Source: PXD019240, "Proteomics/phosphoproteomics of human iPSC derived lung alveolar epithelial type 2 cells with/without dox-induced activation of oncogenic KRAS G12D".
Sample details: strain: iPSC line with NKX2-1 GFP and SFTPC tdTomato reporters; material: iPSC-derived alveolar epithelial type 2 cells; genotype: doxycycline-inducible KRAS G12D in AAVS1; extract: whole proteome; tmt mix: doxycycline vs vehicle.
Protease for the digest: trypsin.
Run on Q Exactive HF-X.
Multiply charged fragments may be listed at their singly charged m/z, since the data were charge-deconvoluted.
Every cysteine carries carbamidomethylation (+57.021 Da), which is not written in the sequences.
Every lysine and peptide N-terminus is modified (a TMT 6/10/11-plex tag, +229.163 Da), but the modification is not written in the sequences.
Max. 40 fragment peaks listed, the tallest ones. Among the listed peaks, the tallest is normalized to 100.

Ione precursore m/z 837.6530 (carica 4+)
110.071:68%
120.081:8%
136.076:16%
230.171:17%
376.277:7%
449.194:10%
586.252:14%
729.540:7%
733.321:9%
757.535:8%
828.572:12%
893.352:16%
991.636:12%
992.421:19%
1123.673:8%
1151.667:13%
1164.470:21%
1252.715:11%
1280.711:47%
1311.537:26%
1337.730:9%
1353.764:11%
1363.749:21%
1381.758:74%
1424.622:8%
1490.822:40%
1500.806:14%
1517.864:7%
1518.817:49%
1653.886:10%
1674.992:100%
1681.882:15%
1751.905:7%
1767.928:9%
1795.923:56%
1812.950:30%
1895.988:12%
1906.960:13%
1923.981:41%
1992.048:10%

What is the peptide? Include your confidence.
KGLAYCETHYNQLFGDVCFHCNR [confident, 99%]

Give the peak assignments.
110.071 (imm H) | 120.081 (imm F) | 136.076 (imm Y) | 230.171 (whole tag) | 449.194 (y3+) | 586.252 (y4+) | 729.540 (a3+) | 733.321 (y5+) | 757.535 (b3+) | 828.572 (b4+) | 893.352 (y6+) | 991.636 (b5+) | 992.421 (y7+) | 1123.673 (a6+) | 1151.667 (b6+) | 1164.470 (y9+) | 1252.715 (a7+) | 1280.711 (b7+) | 1311.537 (y10+) | 1353.764 (a8+) | 1363.749 (b8-H2O+) | 1381.758 (b8+) | 1424.622 (y11+) | 1490.822 (a9+) | 1500.806 (b9-H2O+) | 1518.817 (b9+) | 1653.886 (a10+) | 1681.882 (b10+) | 1767.928 (a11+) | 1795.923 (b11+) | 1895.988 (a12+) | 1906.960 (b12-NH3+) | 1923.981 (b12+)

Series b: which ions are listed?
b3, b4, b5, b6, b7, b8, b9, b10, b11 and b12.

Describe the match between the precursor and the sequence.
The calculated m/z comes out at 837.6533, for an error of -0.3 ppm.

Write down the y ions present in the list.
y3, y4, y5, y6, y7, y9, y10 and y11.